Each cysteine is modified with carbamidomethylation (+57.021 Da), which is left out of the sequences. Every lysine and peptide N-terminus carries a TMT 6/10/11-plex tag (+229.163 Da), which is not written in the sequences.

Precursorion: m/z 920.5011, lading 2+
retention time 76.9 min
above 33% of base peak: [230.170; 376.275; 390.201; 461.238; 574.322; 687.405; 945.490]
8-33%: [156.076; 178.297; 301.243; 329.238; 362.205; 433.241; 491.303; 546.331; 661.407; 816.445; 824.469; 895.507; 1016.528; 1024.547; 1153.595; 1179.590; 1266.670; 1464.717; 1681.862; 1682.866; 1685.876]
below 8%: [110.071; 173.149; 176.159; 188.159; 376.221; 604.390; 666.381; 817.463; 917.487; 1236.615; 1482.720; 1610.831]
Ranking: {"CALIEEAYGLDK": 0.99}
Mods: only the fixed ones
Calculated monoisotopic mass: 1838.9854 Da
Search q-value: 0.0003
Precursor neutral mass: 1838.988 Da
Order taken from the database: none
Annotation: 376.275: y_1, 491.303: y_2, 604.390: y_3, 661.407: y_4, 824.469: y_5, 895.507: y_6, 1024.547: y_7, 1153.595: y_8, 1266.670: y_9, 390.201: b_1, 461.238: b_2, 574.322: b_3, 687.405: b_4, 816.445: b_5, 945.490: b_6, 1016.528: b_7, 1179.590: b_8, 1236.615: b_9, 1464.717: b_11, 362.205: a_1, 433.241: a_2, 546.331: a_3, 230.170: intact tag

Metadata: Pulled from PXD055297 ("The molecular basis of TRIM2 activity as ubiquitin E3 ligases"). The study covers Homo sapiens and Mus musculus. Experimental condition: method: TMT isobaric labelling, high pH reversed-phase fractionation, nanoLC-MS/MS DDA; fraction: fraction 11. Protease for the digest: trypsin. MS/MS fragmentation: HCD.